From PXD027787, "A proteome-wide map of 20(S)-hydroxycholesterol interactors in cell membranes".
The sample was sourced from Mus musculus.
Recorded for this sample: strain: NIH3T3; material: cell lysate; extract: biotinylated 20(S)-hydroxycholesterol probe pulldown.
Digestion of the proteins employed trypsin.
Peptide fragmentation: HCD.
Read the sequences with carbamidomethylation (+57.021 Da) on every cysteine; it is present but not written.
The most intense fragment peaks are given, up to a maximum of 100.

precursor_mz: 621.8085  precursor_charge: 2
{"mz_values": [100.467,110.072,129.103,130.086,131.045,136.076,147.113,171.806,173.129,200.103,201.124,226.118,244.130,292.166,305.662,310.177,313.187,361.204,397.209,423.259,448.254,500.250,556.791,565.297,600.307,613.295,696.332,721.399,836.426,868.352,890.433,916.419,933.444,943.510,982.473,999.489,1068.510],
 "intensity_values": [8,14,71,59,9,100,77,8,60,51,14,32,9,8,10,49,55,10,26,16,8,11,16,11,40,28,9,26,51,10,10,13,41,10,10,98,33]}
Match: [Carbamyl]-SLYDRPASYK, 0.90
Mods: carbamylation on the N-terminus; Formula: C55H83N15O18; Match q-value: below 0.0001; Source protein: Platelet-derived growth factor receptor alpha (Pdgfra, P26618); Precursor neutral mass: 1241.602 Da; Order taken from the database: P6-A7
Interpreted peaks:
147.113  y(1)
310.177  y(2)
397.209  y(3)
565.297  y(5)
721.399  y(6)
361.204  y(6)(2+)
836.426  y(7)
999.489  y(8)
500.250  y(8)(2+)
556.791  y(9)(2+)
131.045  b(1)
244.130  b(2)
933.444  b(8)
129.103  y(1)-H2O
130.086  y(1)-NH3
292.166  y(2)-H2O
226.118  b(2)-H2O
916.419  b(8)-NH3
613.295  precursor-NH3(2+)
136.076  immonium Y